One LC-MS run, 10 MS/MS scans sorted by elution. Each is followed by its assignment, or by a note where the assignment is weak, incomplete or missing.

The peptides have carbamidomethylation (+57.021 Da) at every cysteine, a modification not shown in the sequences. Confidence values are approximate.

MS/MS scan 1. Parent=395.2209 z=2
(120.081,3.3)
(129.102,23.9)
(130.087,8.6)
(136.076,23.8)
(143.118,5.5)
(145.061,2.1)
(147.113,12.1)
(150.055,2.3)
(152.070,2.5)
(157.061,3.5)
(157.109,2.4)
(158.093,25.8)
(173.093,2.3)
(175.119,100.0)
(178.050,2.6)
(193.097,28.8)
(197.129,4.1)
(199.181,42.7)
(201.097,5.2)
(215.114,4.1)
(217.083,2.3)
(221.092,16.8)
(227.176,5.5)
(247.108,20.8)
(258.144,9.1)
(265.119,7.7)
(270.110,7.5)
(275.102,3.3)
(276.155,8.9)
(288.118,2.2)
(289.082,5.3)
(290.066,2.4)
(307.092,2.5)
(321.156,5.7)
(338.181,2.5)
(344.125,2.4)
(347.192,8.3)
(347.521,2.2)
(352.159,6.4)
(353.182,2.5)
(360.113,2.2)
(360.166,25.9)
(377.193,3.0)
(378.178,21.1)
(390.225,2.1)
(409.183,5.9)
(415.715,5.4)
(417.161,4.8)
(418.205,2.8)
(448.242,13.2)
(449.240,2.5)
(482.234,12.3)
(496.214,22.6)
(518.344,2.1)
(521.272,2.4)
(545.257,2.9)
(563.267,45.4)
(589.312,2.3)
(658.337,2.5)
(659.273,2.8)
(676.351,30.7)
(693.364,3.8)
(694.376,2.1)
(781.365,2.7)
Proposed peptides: {"IIDTAEK": 0.98}
Monoisotopic mass: 788.4280 Da
Share of listed intensity explained: 35%
Bond coverage: 6 of 6
From protein: Vitellogenin domain-containing protein (pum2, A0A8C4GTF6)
Residues: 1335-1341
Order not shown by the fragments: none
Fragment matches: 563.267 y5 | 199.181 a2 | 676.351 y6 | 129.102 y1-H2O | 448.242 y4 | 147.113 y1 | 258.144 y2-H2O | 276.155 y2 | 130.087 y1-NH3 | 347.192 y3 | 270.110 int. DTA-H2O | 227.176 b2 | 417.161 int. DTAE | 545.257 y5-H2O | 658.337 y6-H2O | 288.118 int. DTA

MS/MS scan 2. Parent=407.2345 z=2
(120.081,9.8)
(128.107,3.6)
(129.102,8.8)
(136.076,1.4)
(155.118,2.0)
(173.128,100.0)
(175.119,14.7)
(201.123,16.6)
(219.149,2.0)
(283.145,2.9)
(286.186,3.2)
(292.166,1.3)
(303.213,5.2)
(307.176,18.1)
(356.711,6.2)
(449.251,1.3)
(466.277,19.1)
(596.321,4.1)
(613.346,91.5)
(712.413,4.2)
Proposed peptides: none found

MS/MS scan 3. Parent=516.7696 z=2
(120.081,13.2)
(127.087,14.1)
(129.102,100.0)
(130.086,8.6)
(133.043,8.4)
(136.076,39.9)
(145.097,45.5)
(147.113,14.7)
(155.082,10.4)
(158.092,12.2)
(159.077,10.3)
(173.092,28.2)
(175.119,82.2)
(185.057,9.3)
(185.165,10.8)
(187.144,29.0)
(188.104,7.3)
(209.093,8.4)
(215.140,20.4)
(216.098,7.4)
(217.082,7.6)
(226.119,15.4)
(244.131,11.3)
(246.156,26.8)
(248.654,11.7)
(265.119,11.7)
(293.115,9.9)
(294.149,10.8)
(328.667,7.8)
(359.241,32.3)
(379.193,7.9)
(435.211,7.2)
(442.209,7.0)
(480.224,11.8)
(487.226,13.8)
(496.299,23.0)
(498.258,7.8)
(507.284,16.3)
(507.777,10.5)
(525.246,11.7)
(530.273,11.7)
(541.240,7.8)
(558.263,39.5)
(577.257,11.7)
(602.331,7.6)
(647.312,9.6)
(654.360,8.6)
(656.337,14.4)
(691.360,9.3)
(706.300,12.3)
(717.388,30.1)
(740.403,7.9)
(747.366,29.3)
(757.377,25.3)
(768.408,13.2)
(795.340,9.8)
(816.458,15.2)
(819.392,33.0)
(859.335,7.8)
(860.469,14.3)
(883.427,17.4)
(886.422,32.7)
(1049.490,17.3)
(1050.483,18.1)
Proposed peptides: none found

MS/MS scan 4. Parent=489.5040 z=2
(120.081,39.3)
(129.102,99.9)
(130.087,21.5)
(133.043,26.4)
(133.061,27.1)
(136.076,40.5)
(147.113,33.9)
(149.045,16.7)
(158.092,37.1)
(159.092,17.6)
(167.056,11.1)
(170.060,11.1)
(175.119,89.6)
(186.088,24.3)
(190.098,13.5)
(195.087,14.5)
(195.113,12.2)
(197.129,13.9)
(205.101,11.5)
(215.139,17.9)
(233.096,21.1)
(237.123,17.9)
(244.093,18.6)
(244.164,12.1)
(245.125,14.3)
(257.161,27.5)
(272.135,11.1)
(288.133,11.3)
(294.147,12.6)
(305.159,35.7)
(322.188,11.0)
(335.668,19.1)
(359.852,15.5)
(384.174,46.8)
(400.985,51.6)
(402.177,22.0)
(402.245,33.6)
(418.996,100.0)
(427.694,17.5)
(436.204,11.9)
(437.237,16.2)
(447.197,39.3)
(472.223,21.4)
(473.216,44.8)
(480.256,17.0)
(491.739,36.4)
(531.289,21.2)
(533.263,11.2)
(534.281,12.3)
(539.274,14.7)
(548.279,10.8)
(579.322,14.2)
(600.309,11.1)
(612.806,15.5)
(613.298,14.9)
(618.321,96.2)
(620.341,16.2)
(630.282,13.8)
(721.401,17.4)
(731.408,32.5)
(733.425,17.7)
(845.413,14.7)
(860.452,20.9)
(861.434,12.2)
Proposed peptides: no peptide assigned

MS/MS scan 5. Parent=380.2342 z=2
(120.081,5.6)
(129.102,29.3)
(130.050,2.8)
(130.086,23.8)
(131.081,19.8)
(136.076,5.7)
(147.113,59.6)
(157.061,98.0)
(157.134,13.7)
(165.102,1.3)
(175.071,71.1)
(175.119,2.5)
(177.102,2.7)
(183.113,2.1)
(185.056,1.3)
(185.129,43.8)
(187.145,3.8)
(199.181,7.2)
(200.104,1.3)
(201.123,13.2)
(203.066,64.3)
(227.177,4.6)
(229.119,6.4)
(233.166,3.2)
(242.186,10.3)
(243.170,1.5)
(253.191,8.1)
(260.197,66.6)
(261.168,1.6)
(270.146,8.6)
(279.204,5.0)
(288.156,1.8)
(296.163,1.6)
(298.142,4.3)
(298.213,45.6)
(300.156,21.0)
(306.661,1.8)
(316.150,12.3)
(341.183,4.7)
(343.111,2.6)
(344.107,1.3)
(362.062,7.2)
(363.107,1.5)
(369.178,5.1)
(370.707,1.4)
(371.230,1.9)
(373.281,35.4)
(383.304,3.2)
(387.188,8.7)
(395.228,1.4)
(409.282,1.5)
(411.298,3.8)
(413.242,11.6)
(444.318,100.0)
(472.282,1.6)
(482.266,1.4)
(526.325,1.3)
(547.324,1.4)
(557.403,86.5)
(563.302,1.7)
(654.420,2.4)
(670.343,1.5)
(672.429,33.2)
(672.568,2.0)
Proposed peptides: {"SDIALLK": 0.95}
Monoisotopic mass: 758.4538 Da
Share of listed intensity explained: 80%
Bond coverage: 6 of 6
Order not shown by the fragments: none
Fragment matches: 444.318 y4 | 557.403 y5 | 175.071 a2 | 260.197 y2 | 203.066 b2 | 147.113 y1 | 298.213 int. IAL | 185.129 int. IA | 373.281 y3 | 672.429 y6 | 129.102 y1-H2O | 130.086 y1-NH3 | 300.156 int. DIA | 157.134 int. IA-CO | 201.123 int. DI-CO | 316.150 b3 | 413.242 int. DIAL | 242.186 y2-H2O | 387.188 b4 | 199.181 int. LL-CO | 229.119 int. DI | 369.178 b4-H2O | 279.204 y5++ | 227.177 int. LL | 298.142 b3-H2O | 411.298 int. IALL | 654.420 y6-H2O | 371.230 p-H2O++ | 288.156 a3 | 243.170 y2-NH3 | 482.266 b5-H2O | 185.056 b2-H2O

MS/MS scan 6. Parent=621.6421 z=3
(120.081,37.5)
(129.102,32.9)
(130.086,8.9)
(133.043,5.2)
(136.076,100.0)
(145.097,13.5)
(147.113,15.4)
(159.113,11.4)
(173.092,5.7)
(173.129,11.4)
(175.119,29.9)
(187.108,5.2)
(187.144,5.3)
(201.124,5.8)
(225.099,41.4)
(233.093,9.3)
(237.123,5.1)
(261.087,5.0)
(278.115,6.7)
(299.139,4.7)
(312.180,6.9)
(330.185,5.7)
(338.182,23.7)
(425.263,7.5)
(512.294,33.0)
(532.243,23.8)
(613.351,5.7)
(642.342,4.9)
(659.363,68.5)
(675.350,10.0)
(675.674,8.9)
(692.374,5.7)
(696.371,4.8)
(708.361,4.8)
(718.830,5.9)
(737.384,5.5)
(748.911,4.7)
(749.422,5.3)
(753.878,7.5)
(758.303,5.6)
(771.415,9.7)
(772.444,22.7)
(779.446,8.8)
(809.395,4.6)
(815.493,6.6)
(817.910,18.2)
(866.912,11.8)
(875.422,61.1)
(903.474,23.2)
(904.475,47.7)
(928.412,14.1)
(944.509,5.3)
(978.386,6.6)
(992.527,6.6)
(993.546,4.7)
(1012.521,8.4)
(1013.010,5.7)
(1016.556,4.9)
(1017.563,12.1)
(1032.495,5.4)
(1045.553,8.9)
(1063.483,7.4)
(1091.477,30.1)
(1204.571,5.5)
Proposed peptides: not identified

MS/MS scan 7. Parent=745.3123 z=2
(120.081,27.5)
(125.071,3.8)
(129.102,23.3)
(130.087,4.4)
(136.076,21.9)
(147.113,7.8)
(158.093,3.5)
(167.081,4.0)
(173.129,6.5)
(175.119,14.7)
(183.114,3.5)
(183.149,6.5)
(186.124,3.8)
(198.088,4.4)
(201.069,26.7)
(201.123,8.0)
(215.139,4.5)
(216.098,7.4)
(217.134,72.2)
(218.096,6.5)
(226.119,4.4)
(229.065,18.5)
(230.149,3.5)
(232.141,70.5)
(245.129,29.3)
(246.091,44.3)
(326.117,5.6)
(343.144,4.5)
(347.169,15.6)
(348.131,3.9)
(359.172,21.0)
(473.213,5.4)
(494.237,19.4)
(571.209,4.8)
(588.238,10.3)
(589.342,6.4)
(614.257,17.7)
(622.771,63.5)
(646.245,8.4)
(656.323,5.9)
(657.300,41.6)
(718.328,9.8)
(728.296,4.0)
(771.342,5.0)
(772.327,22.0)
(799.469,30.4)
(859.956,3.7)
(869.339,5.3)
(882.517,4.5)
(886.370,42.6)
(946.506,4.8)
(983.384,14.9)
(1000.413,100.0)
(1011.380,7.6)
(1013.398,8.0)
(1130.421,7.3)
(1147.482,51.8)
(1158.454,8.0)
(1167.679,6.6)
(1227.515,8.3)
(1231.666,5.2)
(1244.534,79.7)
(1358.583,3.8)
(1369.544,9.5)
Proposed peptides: no peptide assigned

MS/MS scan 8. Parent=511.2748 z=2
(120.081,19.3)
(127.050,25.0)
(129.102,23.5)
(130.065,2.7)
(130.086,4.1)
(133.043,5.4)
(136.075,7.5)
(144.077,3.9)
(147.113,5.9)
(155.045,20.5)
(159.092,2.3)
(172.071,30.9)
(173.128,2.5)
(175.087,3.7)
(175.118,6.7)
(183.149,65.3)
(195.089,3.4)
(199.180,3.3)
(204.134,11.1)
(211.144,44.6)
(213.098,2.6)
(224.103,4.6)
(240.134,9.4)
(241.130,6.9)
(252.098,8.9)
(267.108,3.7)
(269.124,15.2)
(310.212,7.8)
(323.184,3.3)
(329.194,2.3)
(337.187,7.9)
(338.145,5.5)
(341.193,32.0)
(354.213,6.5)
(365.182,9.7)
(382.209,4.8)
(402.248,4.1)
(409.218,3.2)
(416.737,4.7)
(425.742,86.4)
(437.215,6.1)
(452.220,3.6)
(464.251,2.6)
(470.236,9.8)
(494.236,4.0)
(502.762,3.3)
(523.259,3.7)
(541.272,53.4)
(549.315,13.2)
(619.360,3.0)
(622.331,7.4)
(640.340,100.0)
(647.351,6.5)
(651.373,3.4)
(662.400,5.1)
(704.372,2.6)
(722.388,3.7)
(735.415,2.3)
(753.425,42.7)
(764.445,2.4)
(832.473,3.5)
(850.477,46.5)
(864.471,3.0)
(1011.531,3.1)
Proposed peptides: not identified

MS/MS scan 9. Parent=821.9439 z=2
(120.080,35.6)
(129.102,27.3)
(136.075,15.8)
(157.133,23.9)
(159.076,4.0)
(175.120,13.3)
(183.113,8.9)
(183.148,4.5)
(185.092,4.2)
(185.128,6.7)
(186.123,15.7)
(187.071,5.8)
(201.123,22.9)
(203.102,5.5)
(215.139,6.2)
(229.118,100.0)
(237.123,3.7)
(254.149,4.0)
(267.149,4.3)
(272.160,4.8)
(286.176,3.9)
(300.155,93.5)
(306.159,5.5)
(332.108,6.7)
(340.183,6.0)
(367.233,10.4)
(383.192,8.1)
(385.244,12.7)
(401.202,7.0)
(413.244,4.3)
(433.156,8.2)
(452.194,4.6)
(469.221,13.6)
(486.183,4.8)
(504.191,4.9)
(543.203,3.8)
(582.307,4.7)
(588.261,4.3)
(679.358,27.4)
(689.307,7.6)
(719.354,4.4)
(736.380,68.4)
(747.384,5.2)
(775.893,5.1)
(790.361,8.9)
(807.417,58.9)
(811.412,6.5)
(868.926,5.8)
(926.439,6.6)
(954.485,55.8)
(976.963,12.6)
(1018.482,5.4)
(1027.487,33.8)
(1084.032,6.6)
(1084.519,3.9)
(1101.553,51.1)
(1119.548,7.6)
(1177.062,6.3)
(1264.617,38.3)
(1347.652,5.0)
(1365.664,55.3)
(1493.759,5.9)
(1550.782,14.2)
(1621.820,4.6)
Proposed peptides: unidentified
Seems to contain ions of: IDAITTDDAGKTYFFAGPIYMR, 3+, precursor 822.74. Ions: 175.120 y1 | 229.118 b2 | 300.155 b3 | 306.159 y2 | 469.221 y3 | 582.307 y4 | 679.358 y5 | 736.380 y6 | 807.417 y7 | 954.485 y8 | 1101.553 y9 | 1264.617 y10 | 1365.664 y11 | 1493.759 y12 | 1550.782 y13 | 1621.820 y14

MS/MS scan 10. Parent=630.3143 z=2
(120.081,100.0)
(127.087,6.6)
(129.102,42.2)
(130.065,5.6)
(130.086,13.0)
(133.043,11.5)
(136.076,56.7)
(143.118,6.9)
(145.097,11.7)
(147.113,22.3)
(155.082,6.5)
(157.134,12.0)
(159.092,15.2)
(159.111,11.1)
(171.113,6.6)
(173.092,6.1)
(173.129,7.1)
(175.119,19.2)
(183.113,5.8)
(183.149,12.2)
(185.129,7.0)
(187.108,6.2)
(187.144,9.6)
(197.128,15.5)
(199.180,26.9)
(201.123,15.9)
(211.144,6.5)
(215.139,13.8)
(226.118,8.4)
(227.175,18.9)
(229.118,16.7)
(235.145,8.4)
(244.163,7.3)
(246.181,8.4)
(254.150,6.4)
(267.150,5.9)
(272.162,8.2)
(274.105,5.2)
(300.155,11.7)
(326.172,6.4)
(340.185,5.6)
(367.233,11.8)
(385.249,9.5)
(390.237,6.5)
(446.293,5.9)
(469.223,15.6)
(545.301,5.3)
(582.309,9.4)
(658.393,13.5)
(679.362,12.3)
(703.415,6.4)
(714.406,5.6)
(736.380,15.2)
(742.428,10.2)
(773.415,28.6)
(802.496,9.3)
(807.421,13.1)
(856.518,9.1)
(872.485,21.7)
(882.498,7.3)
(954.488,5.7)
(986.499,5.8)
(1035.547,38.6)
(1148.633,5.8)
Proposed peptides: no peptide assigned

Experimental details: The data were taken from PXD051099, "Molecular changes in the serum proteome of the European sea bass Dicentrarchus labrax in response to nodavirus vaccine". Sample: Dicentrarchus labrax. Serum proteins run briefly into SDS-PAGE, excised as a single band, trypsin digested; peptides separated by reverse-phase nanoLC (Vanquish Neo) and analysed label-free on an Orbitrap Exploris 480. Sample details: material: blood serum. The digest was prepared with trypsin. The data come from Orbitrap Exploris 480.